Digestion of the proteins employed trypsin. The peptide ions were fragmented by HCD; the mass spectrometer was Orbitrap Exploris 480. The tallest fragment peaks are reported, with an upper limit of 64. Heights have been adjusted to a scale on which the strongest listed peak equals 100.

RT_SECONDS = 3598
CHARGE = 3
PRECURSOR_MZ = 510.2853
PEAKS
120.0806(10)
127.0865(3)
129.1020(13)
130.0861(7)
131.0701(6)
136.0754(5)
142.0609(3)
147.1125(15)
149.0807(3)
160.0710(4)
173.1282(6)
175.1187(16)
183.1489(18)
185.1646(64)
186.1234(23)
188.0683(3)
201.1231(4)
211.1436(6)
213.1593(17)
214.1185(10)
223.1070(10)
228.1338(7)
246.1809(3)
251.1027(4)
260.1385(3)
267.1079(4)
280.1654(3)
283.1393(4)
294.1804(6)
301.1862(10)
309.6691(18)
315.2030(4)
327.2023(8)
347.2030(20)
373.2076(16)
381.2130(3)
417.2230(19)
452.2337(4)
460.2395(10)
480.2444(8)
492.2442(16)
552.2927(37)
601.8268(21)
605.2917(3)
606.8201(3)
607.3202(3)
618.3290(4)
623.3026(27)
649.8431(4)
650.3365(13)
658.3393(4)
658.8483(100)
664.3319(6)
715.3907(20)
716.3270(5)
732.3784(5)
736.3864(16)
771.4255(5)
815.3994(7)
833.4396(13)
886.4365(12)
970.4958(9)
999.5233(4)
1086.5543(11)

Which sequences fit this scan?
  VINVSLAVDRDTAR [high]

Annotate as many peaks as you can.
173.1282 int(SL-CO) | 175.1187 y1 | 185.1646 a2 | 186.1234 int(NV-CO) | 201.1231 int(SL) | 213.1593 b2 | 214.1185 int(NV) | 223.1070 y4-NH3^2 | 228.1338 int(IN) | 309.6691 y5^2 | 327.2023 b3 | 347.2030 y3 | 452.2337 y8^2 | 552.2927 y10^2 | 601.8268 y11^2 | 618.3290 y5 | 649.8431 y12-H2O^2 | 650.3365 y12-NH3^2 | 658.8483 y12^2 | 715.3907 y13^2 | 716.3270 y6-NH3 | 815.3994 y7-NH3 | 886.4365 y8-NH3 | 999.5233 y9-NH3 | 1086.5543 y10-NH3

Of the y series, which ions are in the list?
y1, y3, y5, y8, y10, y11, y12 and y13.